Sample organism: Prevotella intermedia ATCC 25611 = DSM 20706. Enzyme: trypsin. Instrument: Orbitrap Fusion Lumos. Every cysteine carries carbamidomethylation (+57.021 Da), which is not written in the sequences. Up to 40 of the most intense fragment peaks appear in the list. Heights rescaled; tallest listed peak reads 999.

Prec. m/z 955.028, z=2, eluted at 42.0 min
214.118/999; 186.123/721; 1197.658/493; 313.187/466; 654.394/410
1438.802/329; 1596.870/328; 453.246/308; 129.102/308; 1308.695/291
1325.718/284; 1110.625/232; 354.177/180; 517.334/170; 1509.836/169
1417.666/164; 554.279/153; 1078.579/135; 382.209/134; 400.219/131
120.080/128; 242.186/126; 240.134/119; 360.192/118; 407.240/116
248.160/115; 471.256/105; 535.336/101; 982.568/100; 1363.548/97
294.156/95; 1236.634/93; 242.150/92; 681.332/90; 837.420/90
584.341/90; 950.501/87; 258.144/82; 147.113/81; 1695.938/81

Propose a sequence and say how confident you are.
NVVSALQSGANTIHGVLKT
Estimated confidence: 99%

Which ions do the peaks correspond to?
b2 (214.118), a2 (186.123), y12 (1197.658), b3 (313.187), y6 (654.394), y14 (1438.802), y16 (1596.870), b5-H2O (453.246), y13-NH3 (1308.695), y13 (1325.718), y11 (1110.625), y5 (517.334), y15 (1509.836), b4-H2O (382.209), b4 (400.219), int. LK (242.186), int. VSA-H2O (240.134), int. IHGV (407.240), y2 (248.160), b5 (471.256), y9 (982.568), int. HGV (294.156), int. LQ (242.150), b6 (584.341), int. VSA (258.144), y17 (1695.938)

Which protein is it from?
Large ribosomal subunit protein uL10 (CLI71_05940, A0A1P8JJN0), residues 148 to 166.